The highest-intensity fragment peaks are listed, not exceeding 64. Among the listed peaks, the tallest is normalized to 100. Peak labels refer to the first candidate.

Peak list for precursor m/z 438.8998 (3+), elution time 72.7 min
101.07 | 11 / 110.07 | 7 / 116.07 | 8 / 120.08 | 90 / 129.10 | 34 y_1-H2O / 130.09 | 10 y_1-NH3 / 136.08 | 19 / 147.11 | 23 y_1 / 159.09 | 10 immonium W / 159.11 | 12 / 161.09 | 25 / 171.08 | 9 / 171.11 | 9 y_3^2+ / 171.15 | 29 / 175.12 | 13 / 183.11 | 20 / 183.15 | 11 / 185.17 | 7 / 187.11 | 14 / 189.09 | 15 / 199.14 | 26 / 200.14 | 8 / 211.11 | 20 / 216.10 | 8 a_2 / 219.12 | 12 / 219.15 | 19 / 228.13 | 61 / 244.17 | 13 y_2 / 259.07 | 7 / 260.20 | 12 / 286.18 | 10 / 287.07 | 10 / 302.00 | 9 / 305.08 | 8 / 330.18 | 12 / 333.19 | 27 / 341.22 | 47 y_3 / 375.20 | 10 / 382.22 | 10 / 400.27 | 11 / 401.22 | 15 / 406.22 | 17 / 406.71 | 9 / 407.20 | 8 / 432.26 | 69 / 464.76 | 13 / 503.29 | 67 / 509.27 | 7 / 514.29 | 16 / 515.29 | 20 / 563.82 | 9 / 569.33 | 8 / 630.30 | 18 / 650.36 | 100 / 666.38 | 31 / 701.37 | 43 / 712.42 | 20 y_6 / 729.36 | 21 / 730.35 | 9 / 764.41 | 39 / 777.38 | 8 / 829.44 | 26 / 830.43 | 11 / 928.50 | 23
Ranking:
1. NEM[+15.9949]VIGWKPPK 55%
Observed mass: 1313.678 Da

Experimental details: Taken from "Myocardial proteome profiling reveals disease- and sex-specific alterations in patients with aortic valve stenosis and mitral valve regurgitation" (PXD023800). Material from Homo sapiens was analysed. The peptides result from digestion with trypsin. Peptide fragmentation: HCD.